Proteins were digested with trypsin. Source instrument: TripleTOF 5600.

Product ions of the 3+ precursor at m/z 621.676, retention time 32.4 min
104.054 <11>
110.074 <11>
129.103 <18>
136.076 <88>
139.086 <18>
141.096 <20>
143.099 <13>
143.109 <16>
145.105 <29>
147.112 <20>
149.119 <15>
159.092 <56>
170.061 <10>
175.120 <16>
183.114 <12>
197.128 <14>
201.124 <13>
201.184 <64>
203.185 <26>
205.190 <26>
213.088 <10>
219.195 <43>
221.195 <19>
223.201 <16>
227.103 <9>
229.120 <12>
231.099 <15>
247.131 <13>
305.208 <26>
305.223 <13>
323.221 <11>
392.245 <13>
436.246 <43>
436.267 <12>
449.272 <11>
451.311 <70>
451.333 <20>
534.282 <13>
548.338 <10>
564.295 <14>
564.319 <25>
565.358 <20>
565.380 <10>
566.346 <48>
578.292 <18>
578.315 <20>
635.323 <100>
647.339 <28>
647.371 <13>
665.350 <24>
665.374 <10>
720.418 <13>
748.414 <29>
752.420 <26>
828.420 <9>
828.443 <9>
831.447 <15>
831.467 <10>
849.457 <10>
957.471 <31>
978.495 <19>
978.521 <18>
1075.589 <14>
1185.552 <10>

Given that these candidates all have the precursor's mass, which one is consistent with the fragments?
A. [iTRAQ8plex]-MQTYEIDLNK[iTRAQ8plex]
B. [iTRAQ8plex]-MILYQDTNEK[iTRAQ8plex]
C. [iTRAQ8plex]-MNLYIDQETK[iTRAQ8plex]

Answer: A
Matched b and y ions: 7 for A, 2 for B and 2 for C.

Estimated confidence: 0.99
Peaks accounted for: 451.31 y1, 565.36 y2, 436.25 b1, 564.32 b2, 665.35 b3, 828.42 b4, 957.47 b5, 1185.55 b7, 548.34 y2-NH3, 647.34 b3-H2O, 104.05 immonium M, 136.08 immonium Y